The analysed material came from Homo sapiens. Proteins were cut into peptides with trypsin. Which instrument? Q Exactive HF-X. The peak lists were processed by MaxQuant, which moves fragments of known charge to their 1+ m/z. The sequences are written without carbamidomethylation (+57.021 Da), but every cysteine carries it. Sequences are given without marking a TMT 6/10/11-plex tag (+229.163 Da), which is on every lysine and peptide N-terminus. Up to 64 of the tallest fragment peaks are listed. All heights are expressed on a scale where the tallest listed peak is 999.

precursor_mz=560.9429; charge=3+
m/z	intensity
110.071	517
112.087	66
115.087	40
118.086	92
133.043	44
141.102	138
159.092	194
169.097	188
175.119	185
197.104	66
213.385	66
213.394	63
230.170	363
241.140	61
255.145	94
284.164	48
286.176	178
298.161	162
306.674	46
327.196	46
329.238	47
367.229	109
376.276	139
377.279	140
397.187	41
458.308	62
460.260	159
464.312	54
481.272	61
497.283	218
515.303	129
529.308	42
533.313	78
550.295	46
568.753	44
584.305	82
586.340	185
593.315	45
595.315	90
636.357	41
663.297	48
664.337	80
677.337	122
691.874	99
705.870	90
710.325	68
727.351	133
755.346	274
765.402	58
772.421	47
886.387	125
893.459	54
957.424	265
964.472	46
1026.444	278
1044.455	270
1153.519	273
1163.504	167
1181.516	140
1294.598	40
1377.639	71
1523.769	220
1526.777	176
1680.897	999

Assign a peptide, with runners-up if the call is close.
HNNCMASHLTPAV
Estimated confidence: 99%

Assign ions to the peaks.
{"y1 +V": 118.086, "y3 +PA": 286.176, "b1 +H": 367.229, "b2 +N": 481.272, "b2²⁺": 241.140, "b3 +N": 595.315, "b3²⁺": 298.161, "b4 +C": 755.346, "b5 +M": 886.387, "b6 +A": 957.424, "b7 +S": 1044.455, "b8 +H": 1181.516, "b9 +L": 1294.598, "b7-H2O": 1026.444, "b8-H2O": 1163.504, "b10-H2O": 1377.639, "a4": 727.351, "a8": 1153.519, "immonium H": 110.071, "immonium C(cam)": 133.043, "intact tag": 230.170}

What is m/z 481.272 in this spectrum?
For m/z 481.272, the assignment is b2: the first 2 residues (HN), charge 1+.

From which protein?
Creatine kinase U-type, mitochondrial (CKMT1A, P12532), residues 59 to 71.